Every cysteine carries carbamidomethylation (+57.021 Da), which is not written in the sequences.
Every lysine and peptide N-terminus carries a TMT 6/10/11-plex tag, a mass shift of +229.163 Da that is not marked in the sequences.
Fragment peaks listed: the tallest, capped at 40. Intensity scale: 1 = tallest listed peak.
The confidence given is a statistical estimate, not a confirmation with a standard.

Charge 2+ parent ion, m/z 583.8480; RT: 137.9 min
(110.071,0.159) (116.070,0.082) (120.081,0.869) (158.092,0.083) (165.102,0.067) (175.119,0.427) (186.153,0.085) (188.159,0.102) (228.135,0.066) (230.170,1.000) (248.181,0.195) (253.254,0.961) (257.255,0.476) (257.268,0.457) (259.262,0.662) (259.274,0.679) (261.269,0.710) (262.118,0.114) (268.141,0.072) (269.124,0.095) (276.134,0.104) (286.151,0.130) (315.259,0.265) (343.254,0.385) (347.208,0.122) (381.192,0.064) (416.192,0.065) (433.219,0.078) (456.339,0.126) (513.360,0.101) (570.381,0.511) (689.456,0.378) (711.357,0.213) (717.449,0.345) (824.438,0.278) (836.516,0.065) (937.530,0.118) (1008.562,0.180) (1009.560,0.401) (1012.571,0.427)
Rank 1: LIGGFFQR (near certain, 99%)
Modified residues: only the fixed ones; Chemical formula: C53[13C]4H88N13[15N]O12; Cleavages seen: 6 of 7; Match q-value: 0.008; Protein: Elongation factor 1-gamma (MGAL_10B038562, A0A8B6FH66); Residues: 328-335; Organism: Mytilus galloprovincialis; Measured neutral mass: 1165.681 Da; Peptide ends: one end was not made by the enzyme
Interpreted peaks: imm(F) 120.081; y1-NH3 158.092; y1 175.119; int IGG 228.135; cleaved tag 230.170; int GGF 262.118; y2-NH3 286.151; a1 315.259; b1 343.254; y3-NH3 433.219; b2 456.339; b3 513.360; b4 570.381; a5 689.456; y6 711.357; b5 717.449; y7 824.438

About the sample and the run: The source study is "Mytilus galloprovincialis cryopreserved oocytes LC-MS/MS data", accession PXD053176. Species sampled: Mytilus galloprovincialis. The sample: material: oocytes; multiplexed conditions: seawater control, DMSO 1.5 M, ethylene glycol 1.5 M, each cryoprotectant with flash freezing or monitored slow freezing; fraction: 8. The enzyme used for digestion was trypsin. The spectra were recorded on LTQ Orbitrap Elite.